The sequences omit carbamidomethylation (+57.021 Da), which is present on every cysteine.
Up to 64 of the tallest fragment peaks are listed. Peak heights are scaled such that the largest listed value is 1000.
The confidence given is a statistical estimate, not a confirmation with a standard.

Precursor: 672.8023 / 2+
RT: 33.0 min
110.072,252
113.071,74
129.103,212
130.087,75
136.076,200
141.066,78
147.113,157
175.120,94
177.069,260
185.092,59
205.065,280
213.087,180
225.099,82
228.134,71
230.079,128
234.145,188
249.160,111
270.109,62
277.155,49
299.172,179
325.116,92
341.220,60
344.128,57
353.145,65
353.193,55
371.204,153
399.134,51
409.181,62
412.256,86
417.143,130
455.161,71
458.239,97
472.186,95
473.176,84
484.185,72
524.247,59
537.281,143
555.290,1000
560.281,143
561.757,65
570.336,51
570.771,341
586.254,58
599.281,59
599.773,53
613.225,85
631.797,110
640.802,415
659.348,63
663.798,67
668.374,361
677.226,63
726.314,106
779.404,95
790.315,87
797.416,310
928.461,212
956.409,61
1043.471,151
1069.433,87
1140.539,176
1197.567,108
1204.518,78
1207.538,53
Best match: M[+15.9949]GPDMELPSHSK, probability 0.99
Formula: C55H89N15O20S2
Mass error: +3.8 ppm
Explained intensity: 73%
Ion assignments: 110.072 [immonium H], 129.103 [y1-H2O], 130.087 [y1-NH3], 141.066 [b2-CH4SO], 147.113 [y1], 177.069 [a2], 185.092 [internal PS], 205.065 [b2], 213.087 [internal PD], 225.099 [internal SH], 234.145 [y2], 270.109 [internal GPD], 344.128 [internal PDM], 353.145 [b4-CH4SO], 353.193 [y3-H2O], 371.204 [y3], 399.134 [b4-H2O], 409.181 [internal PSHS], 417.143 [b4], 458.239 [y4], 484.185 [b5-CH4SO], 537.281 [y5-H2O], 555.290 [y5], 570.771 [y10++], 586.254 [internal PDMEL], 599.281 [y11++], 640.802 [precursor-CH4SO++], 663.798 [precursor-H2O++], 668.374 [y6], 677.226 [b6], 726.314 [b7-CH4SO], 779.404 [y7-H2O], 790.315 [b7], 797.416 [y7], 928.461 [y8], 1043.471 [y9], 1140.539 [y10], 1197.567 [y11]

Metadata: organism=Homo sapiens. Conditions of this sample: treatment: SP1 motif DNA; method: label-free; digestion: trypsin and LysC. Fragmentation technique: HCD.